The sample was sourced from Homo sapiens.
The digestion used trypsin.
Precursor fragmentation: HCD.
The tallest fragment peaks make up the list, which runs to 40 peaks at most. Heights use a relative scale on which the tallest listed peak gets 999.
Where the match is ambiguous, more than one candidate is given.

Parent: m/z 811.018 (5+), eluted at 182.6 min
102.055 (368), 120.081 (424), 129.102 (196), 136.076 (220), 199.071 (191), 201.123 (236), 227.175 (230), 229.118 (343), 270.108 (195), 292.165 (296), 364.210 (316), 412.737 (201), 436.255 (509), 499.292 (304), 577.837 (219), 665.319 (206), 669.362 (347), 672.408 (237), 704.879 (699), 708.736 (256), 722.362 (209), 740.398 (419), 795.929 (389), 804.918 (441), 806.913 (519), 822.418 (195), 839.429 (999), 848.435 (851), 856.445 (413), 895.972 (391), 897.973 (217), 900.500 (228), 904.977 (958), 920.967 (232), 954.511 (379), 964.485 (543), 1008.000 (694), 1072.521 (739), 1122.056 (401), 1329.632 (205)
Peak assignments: 102.055 (imm E); 120.081 (imm F); 129.102 (y1-H2O); 201.123 (y2-NH3); 229.118 (internal-VE); 270.108 (internal-PDG); 499.292 (b10²⁺); 665.319 (y12²⁺); 669.362 (b14²⁺); 704.879 (b15²⁺); 740.398 (b16²⁺); 804.918 (b17²⁺); 806.913 (y15²⁺); 839.429 (b18-H2O²⁺); 848.435 (b18²⁺); 856.445 (y16²⁺); 895.972 (b19-H2O²⁺); 904.977 (b19²⁺); 920.967 (y17²⁺); 954.511 (b20²⁺); 964.485 (y18²⁺); 1008.000 (y19²⁺); 1072.521 (y20²⁺); 1122.056 (y21²⁺); 1329.632 (y12)
Sequence: KRTGPAATTLPDGAAAESLVESSEVAVIGFFKDVESDSAK [fairly confident, 90%]
Modified residues: none | Elemental formula: C176H284N46O63 | Cleavages seen: 14 of 39 | Source protein: Protein disulfide-isomerase (P4HB, P07237) | Residues: 131-170 | Taxon: Homo sapiens | Residues whose order the peaks leave open: K1-L10, P11-A14, A26-I28, G29-K40